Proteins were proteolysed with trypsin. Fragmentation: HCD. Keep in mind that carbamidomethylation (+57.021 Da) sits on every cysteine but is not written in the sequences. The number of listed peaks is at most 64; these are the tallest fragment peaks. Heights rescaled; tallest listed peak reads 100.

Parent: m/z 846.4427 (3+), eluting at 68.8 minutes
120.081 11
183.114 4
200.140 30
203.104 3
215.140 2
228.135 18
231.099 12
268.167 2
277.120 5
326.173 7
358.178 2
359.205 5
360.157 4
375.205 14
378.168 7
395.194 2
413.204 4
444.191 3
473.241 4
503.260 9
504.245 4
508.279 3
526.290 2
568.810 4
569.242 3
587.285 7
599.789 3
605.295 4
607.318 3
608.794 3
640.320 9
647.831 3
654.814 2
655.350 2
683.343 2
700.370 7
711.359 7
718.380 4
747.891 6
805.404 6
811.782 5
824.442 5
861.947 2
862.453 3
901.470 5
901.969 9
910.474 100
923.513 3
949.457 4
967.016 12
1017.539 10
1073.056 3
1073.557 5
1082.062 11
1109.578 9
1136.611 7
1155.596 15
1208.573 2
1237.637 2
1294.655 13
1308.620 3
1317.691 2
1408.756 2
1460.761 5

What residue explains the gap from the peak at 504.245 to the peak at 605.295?
Observed difference: 101.050. Matching residue: threonine (T). Residue mass: 101.048.

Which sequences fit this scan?
NLFETLPLDSIGQGEVLAHGSPSR - near certain, 99%

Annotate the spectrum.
{"imm F": 120.08, "a2": 200.14, "internal ET-CO": 203.10, "internal TL": 215.14, "b2": 228.14, "internal ET": 231.10, "internal FE": 277.12, "internal PLD": 326.17, "b3-NH3": 358.18, "y3": 359.21, "internal FET-H2O": 360.16, "b3": 375.21, "internal FET": 378.17, "internal PLDS": 413.20, "y5": 503.26, "b4": 504.25, "internal PLDSI": 526.29, "b5-H2O": 587.29, "b5": 605.30, "y6": 640.32, "y13++": 647.83, "b6-H2O": 700.37, "y7": 711.36, "b6": 718.38, "y15++": 747.89, "y16++": 805.40, "y8": 824.44, "y17++": 861.95, "y17++ isotope": 862.45, "y18-H2O++": 901.47, "y18-NH3++": 901.97, "y18++": 910.47, "y9": 923.51, "y19++": 967.02, "y20++": 1017.54, "y21-H2O++": 1073.06, "y21-NH3++": 1073.56, "y21++": 1082.06, "y11": 1109.58, "y22++": 1155.60, "y12": 1237.64, "y13": 1294.66}

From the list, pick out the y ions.
y3, y5, y6, y7, y8, y9, y11, y12, y13, y15, y16, y17, y18, y19, y20, y21 and y22.